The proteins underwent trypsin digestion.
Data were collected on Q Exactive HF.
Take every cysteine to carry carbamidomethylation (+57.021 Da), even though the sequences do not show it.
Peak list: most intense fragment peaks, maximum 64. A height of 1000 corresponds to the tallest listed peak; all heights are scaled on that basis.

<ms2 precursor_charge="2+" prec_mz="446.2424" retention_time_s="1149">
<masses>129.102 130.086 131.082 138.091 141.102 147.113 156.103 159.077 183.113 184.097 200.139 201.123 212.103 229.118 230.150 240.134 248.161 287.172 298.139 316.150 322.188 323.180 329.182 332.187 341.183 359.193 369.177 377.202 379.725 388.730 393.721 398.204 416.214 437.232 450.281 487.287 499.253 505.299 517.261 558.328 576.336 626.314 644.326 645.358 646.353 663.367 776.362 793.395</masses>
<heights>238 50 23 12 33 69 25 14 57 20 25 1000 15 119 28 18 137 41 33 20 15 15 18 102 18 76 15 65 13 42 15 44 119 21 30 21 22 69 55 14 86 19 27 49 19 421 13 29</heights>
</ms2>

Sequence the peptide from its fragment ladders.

The precursor, m/z 446.2424 with charge state 2+, has neutral mass 890.470 Da.

y series, C-terminal residue first, counted from water plus a proton (19.018):
y1 147.113: +128.095 = K
y2 248.161: +101.048 = T
y3 377.202: +129.041 = E
y4 505.299: +128.097 = K
y5 576.336: +71.037 = A
y6 663.367: +87.031 = S
Intact peptide (MH+) less the final y ion: 228.11 = perhaps D + L/I, or E + V, or M + P (order unknown)

b-ion series, N-terminus onward, starting at 1.007 (a proton):
b2 229.118: +228.111 = perhaps D + L/I, or E + V, or M + P (order unknown)
b3 316.150: +87.032 = S
b 644.326: +328.176 = residues left unassigned
Step from the final b ion to the whole peptide (MH+ - H2O): 229.14 = perhaps K + T (order unknown)

From these steps alone: <gap 228.111>SAKETK.

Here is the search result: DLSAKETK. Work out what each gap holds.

228.111: DL, 228.111 by calculation
Calculated mass 890.471 Da; observed 890.470 Da.

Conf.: 99%
Fragment assignments: a2 at 201.123, y6 at 663.367, y1-18 at 129.102, y2 at 248.161, b2 at 229.118, internal SAKE at 416.214, y6^2 at 332.187, y5 at 576.336, y3-18 at 359.193, y4 at 505.299, y1 at 147.113, y3 at 377.202, y1-17 at 130.086, y6-18 at 645.358, y7^2 at 388.730, internal SAK at 287.172, b3-18 at 298.139, y2-18 at 230.150, b6 at 644.326, internal AK at 200.139, internal SA-28 at 131.082, y4-18 at 487.287, b3 at 316.150, b6-18 at 626.314, internal AKE at 329.182, y6-18^2 at 323.180, b4-18 at 369.177, internal SA at 159.077, y5-18 at 558.328, y7-18^2 at 379.725